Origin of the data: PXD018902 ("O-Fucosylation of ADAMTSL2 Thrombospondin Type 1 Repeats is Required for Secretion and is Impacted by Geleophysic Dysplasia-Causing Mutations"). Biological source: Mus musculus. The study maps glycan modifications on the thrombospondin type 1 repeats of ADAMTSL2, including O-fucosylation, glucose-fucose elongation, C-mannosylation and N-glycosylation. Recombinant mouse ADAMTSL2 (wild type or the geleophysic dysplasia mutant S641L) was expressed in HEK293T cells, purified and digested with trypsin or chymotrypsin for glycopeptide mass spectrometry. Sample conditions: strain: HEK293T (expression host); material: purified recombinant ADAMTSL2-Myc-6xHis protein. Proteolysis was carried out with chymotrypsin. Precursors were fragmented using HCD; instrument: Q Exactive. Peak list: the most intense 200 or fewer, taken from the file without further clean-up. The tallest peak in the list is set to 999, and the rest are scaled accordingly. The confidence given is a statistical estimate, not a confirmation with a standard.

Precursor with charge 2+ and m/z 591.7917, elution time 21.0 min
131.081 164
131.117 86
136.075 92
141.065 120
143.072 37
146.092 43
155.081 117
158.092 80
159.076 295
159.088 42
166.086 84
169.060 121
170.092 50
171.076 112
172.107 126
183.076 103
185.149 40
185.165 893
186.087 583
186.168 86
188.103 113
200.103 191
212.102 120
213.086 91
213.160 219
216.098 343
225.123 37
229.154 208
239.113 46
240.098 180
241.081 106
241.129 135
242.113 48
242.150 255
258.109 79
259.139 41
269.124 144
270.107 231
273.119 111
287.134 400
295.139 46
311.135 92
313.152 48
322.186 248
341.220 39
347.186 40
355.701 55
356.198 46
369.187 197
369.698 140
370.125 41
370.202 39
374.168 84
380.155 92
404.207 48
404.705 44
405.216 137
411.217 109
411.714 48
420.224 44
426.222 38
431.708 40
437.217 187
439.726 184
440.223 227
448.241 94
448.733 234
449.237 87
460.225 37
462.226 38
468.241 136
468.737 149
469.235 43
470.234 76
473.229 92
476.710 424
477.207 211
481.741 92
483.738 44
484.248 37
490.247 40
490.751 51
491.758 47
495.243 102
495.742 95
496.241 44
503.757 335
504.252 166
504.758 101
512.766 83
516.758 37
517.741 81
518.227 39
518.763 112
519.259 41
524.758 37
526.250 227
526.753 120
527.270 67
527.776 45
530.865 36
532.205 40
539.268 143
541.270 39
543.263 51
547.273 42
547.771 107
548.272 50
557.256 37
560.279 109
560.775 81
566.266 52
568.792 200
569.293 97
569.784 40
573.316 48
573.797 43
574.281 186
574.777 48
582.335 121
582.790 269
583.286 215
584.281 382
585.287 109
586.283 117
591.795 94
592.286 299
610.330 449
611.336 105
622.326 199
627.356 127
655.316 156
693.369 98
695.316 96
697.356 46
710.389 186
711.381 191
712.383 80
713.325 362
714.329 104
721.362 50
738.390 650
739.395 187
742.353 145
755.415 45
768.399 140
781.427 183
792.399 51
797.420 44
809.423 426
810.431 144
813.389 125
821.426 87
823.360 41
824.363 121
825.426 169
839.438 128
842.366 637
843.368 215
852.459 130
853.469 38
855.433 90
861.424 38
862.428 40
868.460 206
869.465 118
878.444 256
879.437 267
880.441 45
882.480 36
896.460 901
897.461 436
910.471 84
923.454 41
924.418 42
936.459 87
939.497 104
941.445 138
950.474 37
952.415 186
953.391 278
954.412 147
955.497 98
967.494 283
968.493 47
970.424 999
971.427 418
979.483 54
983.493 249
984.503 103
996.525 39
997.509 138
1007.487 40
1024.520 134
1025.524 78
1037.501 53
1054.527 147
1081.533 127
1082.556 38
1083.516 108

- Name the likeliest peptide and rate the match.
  {"VIQEEFDRF": 0.99}

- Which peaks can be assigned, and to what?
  [(166.086, "y1+"), (185.165, "a2+"), (186.168, "a2+ 13C"), (213.160, "b2+"), (322.186, "y2+"), (341.220, "b3+"), (437.217, "y3+"), (476.710, "y7-H2O++"), (566.266, "y4-H2O+"), (582.790, "parent-H2O++"), (584.281, "y4+"), (585.287, "y4+ 13C"), (591.795, "parent++"), (695.316, "y5-H2O+"), (713.325, "y5+"), (714.329, "y5+ 13C"), (824.363, "y6-H2O+"), (842.366, "y6+"), (843.368, "y6+ 13C"), (952.415, "y7-H2O+"), (953.391, "y7-NH3+"), (970.424, "y7+"), (971.427, "y7+ 13C"), (1083.516, "y8+")]

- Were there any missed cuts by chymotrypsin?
  The count is 1, after F6.